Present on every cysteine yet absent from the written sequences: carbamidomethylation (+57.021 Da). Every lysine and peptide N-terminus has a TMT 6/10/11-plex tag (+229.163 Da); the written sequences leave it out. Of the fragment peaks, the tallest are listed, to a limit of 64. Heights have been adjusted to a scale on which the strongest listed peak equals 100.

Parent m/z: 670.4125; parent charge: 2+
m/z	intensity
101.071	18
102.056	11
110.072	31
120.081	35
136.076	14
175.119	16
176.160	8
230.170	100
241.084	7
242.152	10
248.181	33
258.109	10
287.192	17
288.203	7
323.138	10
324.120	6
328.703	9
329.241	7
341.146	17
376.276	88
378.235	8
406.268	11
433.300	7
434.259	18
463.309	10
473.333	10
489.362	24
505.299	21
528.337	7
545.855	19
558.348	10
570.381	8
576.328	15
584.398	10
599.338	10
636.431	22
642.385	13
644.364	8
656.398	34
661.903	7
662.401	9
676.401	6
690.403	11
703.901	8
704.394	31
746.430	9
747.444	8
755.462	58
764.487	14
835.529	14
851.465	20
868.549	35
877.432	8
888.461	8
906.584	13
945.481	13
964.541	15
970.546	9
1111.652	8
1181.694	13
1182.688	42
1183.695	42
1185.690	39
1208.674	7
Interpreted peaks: 376.276 is y1 +K, 489.362 is y2 +I, 636.431 is y3 +F, 764.487 is y4 +Q, 835.529 is y5 +A, 287.192 is b1 +G, 434.259 is b2 +F, 505.299 is b3 +A, 576.328 is b4 +A, 704.394 is b5 +Q, 851.465 is b6 +F, 964.541 is b7 +I, 406.268 is a2, 676.401 is a5, 661.903 is parent-17^2+, 101.071 is imm. Q, 120.081 is imm. F, 230.170 is cleaved tag, 662.401 is parent-17^2+ iso1
Proposed peptides: {"GFAAQFIK": 0.99}
PTMs: only the fixed ones
Elemental formula: C59[13C]8H104N12[15N]2O14
Theoretical neutral mass: 1338.8066 Da
Precursor mass error: +2.9 ppm
Share of listed intensity explained: 42%
Order taken from the database: none

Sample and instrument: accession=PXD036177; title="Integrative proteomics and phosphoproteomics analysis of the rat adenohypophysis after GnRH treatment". Sample origin: Rattus norvegicus. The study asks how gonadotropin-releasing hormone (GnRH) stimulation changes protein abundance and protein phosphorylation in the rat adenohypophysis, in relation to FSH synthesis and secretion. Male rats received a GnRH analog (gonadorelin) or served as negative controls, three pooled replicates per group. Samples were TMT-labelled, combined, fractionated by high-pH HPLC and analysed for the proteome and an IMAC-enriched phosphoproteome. Digestion of the proteins employed trypsin. Fragment spectra were generated by HCD and measured on Q Exactive HF.